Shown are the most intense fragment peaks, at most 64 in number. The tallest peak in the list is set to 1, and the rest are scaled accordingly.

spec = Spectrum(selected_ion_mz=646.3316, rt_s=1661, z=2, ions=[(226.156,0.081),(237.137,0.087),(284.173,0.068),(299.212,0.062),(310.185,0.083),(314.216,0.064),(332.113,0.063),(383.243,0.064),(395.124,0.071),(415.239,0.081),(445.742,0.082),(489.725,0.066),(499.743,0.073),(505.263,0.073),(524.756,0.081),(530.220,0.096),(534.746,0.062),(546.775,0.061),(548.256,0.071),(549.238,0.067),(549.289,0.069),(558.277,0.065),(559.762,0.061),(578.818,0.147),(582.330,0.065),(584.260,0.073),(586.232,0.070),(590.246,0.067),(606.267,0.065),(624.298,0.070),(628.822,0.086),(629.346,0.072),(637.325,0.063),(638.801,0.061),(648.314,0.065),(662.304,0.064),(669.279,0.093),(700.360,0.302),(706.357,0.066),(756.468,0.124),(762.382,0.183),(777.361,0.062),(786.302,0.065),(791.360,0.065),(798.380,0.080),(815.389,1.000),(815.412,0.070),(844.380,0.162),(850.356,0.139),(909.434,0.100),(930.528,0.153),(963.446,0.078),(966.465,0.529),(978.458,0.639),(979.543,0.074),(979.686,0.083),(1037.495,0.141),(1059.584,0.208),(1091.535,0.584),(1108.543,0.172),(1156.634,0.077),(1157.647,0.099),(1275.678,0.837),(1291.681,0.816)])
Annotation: 815.39 -> y7, 978.46 -> y8, 1091.54 -> y9, 700.36 -> y6, 909.43 -> b8, 505.26 -> internal-ILYD, 284.17 -> y2, 489.73 -> y8(2+), 383.24 -> y3, 637.33 -> p-H2O(2+)
What it could be:
#1 SILYDETSVHK, probability 0.99
Backbone bonds with an ion: 6 of 10 | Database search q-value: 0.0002 | Measured neutral mass: 1290.649 Da

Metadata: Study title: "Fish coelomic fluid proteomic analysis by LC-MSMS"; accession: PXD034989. The sample was digested using trypsin. Tandem mass spectra were obtained on timsTOF Pro.